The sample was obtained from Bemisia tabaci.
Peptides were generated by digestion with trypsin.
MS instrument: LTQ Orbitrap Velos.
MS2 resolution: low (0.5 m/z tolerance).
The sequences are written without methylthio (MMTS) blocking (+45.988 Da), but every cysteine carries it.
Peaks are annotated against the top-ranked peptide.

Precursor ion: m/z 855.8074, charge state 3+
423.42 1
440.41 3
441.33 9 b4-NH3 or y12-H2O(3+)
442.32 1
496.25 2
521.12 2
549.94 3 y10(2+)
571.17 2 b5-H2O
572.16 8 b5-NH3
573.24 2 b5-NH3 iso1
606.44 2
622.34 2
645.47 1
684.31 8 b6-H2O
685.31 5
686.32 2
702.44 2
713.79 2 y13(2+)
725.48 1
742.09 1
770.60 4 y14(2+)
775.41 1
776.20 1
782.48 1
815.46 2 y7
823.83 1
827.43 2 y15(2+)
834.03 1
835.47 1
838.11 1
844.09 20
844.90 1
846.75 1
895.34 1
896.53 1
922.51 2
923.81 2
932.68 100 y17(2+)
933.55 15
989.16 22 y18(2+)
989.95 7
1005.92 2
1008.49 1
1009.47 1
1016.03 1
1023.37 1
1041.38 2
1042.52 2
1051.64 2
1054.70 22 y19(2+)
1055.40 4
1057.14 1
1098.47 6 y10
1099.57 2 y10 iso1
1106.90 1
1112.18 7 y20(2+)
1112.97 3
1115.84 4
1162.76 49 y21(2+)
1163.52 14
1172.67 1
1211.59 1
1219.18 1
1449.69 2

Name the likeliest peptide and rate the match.
QITDMLPNILSQLGPEGLTQLKR - almost certain